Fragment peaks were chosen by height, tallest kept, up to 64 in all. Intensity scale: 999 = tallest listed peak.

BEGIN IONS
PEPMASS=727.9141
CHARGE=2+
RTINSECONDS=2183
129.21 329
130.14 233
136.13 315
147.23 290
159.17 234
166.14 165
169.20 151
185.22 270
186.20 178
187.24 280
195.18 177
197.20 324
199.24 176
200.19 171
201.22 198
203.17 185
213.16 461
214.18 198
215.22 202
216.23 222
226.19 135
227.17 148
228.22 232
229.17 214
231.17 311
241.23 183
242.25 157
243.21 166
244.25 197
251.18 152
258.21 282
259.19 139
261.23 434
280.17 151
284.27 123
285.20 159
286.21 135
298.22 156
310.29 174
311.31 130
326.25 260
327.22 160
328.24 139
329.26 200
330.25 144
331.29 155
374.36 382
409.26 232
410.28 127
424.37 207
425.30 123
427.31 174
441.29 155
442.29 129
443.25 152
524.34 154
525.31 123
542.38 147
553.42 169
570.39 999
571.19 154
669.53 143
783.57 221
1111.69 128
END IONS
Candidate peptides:
* ETITNINVPVLNK: confident
Mods: none | Formula: C64H111N17O21 | Precursor error: -0.3 ppm | Matched intensity: 38% | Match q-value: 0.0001 | Protein: Kinectin isoform X1 (LOC409414, A0A7M7L2R2) | Taxon: Apis mellifera | Neutral mass: 1453.814 Da
Peak annotations: 129.21 [y1-H2O] | 147.23 [y1] | 203.17 [a2] | 213.16 [b2-H2O] | 231.17 [b2] | 243.21 [y2-H2O] | 244.25 [y2-NH3] | 261.23 [y2] | 326.25 [b3-H2O] | 374.36 [y3] | 427.31 [b4-H2O] | 542.38 [b5-NH3] | 553.42 [y5-NH3] | 570.39 [y5] | 571.19 [y5 iso1] | 669.53 [y6] | 783.57 [y7] | 1111.69 [y10]

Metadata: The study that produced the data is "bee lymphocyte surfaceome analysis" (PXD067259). The sample derives from Apis mellifera. Proteolysis: trypsin. Fragment spectra were generated by HCD and measured on Orbitrap Exploris 240. The fragment scans are low resolution (about ±0.5 m/z).